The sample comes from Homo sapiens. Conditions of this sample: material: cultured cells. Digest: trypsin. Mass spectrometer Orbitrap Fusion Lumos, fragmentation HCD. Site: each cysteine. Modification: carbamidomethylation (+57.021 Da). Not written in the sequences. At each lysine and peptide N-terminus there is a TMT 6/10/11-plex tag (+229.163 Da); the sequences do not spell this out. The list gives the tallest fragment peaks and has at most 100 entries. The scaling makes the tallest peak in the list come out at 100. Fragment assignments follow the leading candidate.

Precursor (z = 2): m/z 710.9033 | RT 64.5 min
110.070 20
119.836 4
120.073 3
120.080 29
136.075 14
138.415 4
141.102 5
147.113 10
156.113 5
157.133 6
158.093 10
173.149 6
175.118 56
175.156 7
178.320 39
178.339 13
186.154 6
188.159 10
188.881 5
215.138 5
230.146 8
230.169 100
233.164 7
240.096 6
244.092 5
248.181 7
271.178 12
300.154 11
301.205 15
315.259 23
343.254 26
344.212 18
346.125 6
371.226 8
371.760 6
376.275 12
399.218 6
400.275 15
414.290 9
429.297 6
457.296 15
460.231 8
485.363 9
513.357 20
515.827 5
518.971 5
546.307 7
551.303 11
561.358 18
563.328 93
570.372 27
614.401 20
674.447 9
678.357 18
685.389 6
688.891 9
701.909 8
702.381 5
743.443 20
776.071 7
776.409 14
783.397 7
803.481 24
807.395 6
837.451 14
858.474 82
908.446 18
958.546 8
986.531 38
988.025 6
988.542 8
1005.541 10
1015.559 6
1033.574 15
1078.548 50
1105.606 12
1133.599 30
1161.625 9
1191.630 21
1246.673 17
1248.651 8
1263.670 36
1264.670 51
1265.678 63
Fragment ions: {"120.08": "immonium F", "158.09": "y1-NH3", "175.12": "y1", "215.14": "internal LT", "230.17": "whole tag", "244.09": "internal DQ", "271.18": "y2-NH3", "315.26": "a1", "343.25": "b1", "346.13": "internal TED", "400.28": "b2", "485.36": "a3", "513.36": "b3", "563.33": "y4", "614.40": "b4", "678.36": "y5", "702.38": "precursor-NH3(2+)", "743.44": "b5", "807.40": "y6", "858.47": "b6", "908.45": "y7", "986.53": "b7", "1078.55": "y9", "1105.61": "a8", "1133.60": "b8", "1246.67": "b9"}
Possible sequences:
  LGLTEDQFIR, very high
Chemical formula: C61[13C]4H106N15[15N]O19; Precursor error: -0.3 ppm; Cleavages seen: 9 of 9; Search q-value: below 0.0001; Precursor neutral mass: 1419.792 Da; Stretches of unproven order: none